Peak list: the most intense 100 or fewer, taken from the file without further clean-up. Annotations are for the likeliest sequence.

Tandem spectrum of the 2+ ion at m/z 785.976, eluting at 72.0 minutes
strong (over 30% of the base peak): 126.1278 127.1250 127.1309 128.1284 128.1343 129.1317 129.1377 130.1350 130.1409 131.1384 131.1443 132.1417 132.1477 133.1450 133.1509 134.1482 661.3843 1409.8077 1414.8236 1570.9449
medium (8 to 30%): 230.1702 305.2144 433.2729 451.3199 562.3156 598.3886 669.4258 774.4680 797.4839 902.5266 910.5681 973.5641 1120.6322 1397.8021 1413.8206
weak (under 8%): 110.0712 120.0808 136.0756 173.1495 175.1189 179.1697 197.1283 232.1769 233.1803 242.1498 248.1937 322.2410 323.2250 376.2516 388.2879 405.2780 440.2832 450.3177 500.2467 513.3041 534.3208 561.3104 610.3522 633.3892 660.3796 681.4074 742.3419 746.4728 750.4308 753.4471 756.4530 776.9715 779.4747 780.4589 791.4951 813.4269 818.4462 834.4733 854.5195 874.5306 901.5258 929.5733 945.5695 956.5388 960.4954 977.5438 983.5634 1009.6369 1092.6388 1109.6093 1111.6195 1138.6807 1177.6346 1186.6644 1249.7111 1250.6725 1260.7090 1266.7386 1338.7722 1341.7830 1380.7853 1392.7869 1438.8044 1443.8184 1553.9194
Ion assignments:
ion	m/z
y1	451.3199
y2	598.3886
y3	669.4258
y4	797.4839
y5	910.5681
y6	1009.6369
y7	1138.6807
b1	433.2729
b2	562.3156
b3	661.3843
b4	774.4680
b5	902.5266
b6	973.5641
b7	1120.6322
y4-H2O	779.4747
y4-NH3	780.4589
b4-H2O	756.4530
b6-NH3	956.5388
a1	405.2780
a2	534.3208
a3	633.3892
a4	746.4728
a5	874.5306
a6	945.5695
a7	1092.6388
precursor-H2O 2+	776.9715
precursor	1570.9449
int LQ	242.1498
immonium F	120.0808
intact tag	305.2144
reporter	126.1278
reporter	127.1250
reporter	127.1309
reporter	128.1284
reporter	128.1343
reporter	129.1317
reporter	129.1377
reporter	130.1350
reporter	130.1409
reporter	131.1384
reporter	131.1443
reporter	132.1417
reporter	132.1477
reporter	133.1450
reporter	133.1509
reporter	134.1482
Best candidate: (+304.21)-QEVLQAFK(+304.21) (confident)
Chemical formula: C60[13C]14H121N13[15N]4O19
Explained intensity: 84%
Cleavages seen: 7 of 7
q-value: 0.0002
Observed mass: 1569.937 Da
Order not shown by the fragments: none

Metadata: Organism: Rattus norvegicus. Recorded for this sample: material: hippocampus; time: young adult (8 weeks old at start); tmt mix: ethanol gavage and water gavage rats; fraction: 11. The proteins underwent trypsin digestion. The data come from Q Exactive HF.